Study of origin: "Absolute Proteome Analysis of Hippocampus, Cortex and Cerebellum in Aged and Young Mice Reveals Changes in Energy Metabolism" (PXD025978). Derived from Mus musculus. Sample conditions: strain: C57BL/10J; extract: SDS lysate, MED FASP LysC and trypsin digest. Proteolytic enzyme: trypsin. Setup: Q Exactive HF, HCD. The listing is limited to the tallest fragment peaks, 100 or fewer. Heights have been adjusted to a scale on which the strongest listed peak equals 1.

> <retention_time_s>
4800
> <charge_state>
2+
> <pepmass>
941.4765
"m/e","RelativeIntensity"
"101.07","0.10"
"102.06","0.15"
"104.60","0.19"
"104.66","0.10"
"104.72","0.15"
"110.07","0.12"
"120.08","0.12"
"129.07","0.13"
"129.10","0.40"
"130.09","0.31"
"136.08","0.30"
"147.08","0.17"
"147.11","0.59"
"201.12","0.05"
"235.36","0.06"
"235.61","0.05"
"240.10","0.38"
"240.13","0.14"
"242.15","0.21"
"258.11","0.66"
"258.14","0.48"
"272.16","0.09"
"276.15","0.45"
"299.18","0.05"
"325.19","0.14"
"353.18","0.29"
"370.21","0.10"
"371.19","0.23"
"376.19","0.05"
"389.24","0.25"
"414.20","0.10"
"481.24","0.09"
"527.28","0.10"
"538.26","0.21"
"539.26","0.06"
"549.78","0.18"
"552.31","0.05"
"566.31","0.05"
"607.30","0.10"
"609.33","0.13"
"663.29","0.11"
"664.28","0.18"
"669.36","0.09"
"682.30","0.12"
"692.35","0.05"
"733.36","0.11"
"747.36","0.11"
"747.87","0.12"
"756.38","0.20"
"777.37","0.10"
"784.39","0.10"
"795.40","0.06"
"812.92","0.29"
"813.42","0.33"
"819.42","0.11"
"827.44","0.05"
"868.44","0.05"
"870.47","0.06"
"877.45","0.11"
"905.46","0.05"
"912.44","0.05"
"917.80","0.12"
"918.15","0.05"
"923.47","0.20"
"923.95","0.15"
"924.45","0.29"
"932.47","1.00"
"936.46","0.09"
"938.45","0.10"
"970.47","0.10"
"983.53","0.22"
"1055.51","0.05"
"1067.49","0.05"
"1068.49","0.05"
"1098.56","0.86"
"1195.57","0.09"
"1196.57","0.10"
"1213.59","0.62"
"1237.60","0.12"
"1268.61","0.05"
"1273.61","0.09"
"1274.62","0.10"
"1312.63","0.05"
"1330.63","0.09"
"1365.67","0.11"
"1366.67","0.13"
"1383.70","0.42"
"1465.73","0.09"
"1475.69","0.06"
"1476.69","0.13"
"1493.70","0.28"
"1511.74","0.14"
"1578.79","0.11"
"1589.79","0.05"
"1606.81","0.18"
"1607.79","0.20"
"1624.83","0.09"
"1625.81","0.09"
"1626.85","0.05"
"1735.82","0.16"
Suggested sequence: EQLQGLN(+0.98)DRFAGYIEK, 99%
Mods: deamidation on N7 | Elemental formula: C83H128N22O28 | Calculated mass: 1880.9268 Da | Explained intensity: 75% | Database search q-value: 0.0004 | Source protein: Neurofilament medium polypeptide (Nefm, P08553) | Residues whose order the peaks leave open: E1-Q2, G5-L6, F10-A11
Peak assignments:
- immonium Q, 101.07
- a1, 102.06
- immonium F, 120.08
- internal AG, 129.07
- y1-H2O, 129.10
- y1-NH3, 130.09
- immonium Y, 136.08
- y1, 147.11
- b2-H2O, 240.10
- internal QL, 242.15
- b2, 258.11
- y2-H2O, 258.14
- y2, 276.15
- b3-H2O, 353.18
- internal QLQ, 370.21
- b3, 371.19
- y3, 389.24
- internal QGLN(+0.98), 414.20
- b4-H2O, 481.24
- b5-H2O, 538.26
- y9^2, 549.78
- y4, 552.31
- y10^2, 607.30
- y5, 609.33
- b6, 669.36
- y12^2, 692.35
- b13^2, 747.36
- y13-NH3^2, 747.87
- y13^2, 756.38
- b7, 784.39
- y14^2, 812.92
- y14^2 isotope, 813.42
- y7, 827.44
- y15-NH3^2, 868.44
- parent-H2O^2, 932.47
- y8, 983.53
- b9, 1055.51
- y9, 1098.56
- y10-H2O, 1195.57
- y10-NH3, 1196.57
- y10, 1213.59
- b11, 1273.61
- b11 isotope, 1274.62
- b12-H2O, 1312.63
- b12, 1330.63
- y12-H2O, 1365.67
- y12-NH3, 1366.67
- y12, 1383.70
- b13-H2O, 1475.69
- b13-NH3, 1476.69
- b13, 1493.70
- y13, 1511.74
- a14, 1578.79
- b14-NH3, 1589.79
- b14, 1606.81
- y14-NH3, 1607.79
- y14, 1624.83
- b15, 1735.82